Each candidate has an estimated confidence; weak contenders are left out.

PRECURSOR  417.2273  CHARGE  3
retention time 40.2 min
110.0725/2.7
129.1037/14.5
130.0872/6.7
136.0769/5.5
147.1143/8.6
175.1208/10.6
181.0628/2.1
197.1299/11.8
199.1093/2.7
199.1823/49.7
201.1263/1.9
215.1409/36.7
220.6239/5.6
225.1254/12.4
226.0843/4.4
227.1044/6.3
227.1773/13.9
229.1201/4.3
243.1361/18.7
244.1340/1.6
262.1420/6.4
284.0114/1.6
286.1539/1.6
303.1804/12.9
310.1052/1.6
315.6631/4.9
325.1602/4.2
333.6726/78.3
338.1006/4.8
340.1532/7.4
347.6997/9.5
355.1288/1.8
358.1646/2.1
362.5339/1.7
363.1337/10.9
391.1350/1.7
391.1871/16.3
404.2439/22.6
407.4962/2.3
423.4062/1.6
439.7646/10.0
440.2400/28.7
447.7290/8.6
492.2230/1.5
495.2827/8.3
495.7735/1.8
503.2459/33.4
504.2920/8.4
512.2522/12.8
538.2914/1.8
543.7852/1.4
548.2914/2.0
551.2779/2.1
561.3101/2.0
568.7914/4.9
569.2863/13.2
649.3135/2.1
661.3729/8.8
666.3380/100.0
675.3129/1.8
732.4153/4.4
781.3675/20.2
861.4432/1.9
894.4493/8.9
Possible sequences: not identified
Measured neutral mass: 1248.660 Da

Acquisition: Source species: Homo sapiens. Protease: trypsin. Precursor fragmentation: HCD.